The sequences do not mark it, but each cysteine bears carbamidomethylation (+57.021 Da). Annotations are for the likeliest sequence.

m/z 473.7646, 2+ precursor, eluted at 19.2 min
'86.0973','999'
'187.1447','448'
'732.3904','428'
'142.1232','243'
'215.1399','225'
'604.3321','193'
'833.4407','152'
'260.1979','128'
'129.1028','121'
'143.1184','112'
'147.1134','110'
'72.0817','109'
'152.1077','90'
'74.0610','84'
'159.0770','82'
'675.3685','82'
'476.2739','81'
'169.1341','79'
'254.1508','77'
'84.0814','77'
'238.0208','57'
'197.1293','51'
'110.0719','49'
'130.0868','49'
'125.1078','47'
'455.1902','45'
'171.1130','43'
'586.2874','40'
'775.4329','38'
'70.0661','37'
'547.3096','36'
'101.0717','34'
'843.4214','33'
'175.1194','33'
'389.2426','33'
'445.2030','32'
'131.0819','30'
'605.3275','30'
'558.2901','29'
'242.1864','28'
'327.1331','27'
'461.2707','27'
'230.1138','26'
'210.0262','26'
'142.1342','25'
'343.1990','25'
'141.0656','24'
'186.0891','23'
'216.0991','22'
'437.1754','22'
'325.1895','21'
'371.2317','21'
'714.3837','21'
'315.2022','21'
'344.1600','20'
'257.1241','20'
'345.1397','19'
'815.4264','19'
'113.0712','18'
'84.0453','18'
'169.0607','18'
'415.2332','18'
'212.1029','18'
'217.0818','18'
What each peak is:
147.1134 → y1
260.1979 → y2
389.2426 → y3
476.2739 → y4
547.3096 → y5
604.3321 → y6
675.3685 → y7
732.3904 → y8
833.4407 → y9
215.1399 → b2
343.1990 → b4
558.2901 → b7
129.1028 → y1-H2O
130.0868 → y1-NH3
242.1864 → y2-H2O
371.2317 → y3-H2O
714.3837 → y8-H2O
815.4264 → y9-H2O
197.1293 → b2-H2O
254.1508 → b3-H2O
325.1895 → b4-H2O
187.1447 → a2
315.2022 → a4
131.0819 → internal TG-CO
141.0656 → internal TG-H2O
159.0770 → internal TG
186.0891 → internal GAG
212.1029 → internal TGA-H2O
216.0991 → internal GAS
217.0818 → internal SE
230.1138 → internal TGA
257.1241 → internal GAGA
345.1397 → internal GASE
74.0610 → imm. T
84.0453 → imm. E-H2O
84.0814 → imm. K-NH3
86.0973 → imm. L/I
Ranking:
#1 LTGAGASEIK, probability 99%
Mods: none | Elemental formula: C40H71N11O15 | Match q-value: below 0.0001 | From protein: Phosducin domain-containing protein (FUG_LOCUS133136, A0A2H3GR08) | Residues: 61-70 | Organism: Gibberella zeae

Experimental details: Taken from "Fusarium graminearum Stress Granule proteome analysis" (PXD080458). The sample comes from Fusarium graminearum. Experimental condition: extract: stress granule-enriched fraction. The digesting enzyme was trypsin. Acquisition was done on Q Exactive.